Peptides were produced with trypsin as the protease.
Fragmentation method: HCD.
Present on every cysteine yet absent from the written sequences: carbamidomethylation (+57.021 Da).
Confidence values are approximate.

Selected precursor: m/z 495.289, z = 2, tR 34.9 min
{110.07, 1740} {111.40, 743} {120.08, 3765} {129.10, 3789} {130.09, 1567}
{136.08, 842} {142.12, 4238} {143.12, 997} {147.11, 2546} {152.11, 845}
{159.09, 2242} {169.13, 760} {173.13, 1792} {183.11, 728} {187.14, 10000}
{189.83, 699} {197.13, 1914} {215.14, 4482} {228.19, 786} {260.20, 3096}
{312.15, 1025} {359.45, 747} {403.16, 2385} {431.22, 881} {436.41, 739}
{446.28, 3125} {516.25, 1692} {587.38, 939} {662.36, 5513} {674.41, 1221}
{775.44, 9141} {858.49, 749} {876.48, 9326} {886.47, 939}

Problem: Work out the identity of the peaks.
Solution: a2 at 187.14; y7 at 876.48; y6 at 775.44; y5 at 662.36; b2 at 215.14; y1-H2O at 129.10; y3 at 446.28; y2 at 260.20; y1 at 147.11; internal-SEW at 403.16; Imm-W at 159.09; b2-H2O at 197.13; internal-LSEW at 516.25; y1-NH3 at 130.09; internal-TLSE at 431.22; y7-H2O at 858.49

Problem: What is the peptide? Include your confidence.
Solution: ITLSEWLK [near certain, 99%]

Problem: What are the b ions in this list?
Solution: b2.

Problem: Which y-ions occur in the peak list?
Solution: y1, y2, y3, y5, y6 and y7.

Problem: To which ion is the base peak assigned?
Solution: m/z 187.14: a2, the first 2 residues (IT), charge 1+, minus CO.

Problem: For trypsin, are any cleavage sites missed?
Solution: The peptide contains none.